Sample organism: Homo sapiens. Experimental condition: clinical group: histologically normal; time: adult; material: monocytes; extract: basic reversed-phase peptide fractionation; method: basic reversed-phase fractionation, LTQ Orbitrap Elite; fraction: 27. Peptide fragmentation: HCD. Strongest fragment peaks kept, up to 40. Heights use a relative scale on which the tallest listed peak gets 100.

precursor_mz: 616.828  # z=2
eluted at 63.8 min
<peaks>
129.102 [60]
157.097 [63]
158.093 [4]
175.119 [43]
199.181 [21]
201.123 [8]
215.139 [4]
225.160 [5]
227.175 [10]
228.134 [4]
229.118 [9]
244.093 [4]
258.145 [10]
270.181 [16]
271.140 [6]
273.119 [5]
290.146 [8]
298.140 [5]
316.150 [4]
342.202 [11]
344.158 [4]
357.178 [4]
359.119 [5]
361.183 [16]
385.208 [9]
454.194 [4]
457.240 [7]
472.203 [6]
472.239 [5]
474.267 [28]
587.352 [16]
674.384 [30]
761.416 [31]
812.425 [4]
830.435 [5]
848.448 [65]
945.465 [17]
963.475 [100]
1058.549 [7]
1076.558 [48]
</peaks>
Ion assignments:
m/z 175.119: y1
m/z 290.146: y2
m/z 361.183: y3
m/z 474.267: y4
m/z 587.352: y5
m/z 674.384: y6
m/z 761.416: y7
m/z 848.448: y8
m/z 963.475: y9
m/z 1076.558: y10
m/z 157.097: b1
m/z 270.181: b2
m/z 385.208: b3
m/z 472.239: b4
m/z 158.093: y1-NH3
m/z 273.119: y2-NH3
m/z 344.158: y3-NH3
m/z 457.240: y4-NH3
m/z 830.435: y8-H2O
m/z 945.465: y9-H2O
m/z 129.102: a1
m/z 199.181: IL-CO internal
m/z 201.123: SI internal
m/z 227.175: IL internal
m/z 229.118: LD internal
m/z 298.140: LDS-H2O internal
m/z 316.150: LDS internal
Top candidate: (+43.01)-LLDSSSILADR - confident, 99%
Modified residues: carbamylation on the N-terminus; Chemical formula: C51H89N15O20; Intensity explained: 89%; Bonds covered: 10 of 10; Stretches of unproven order: none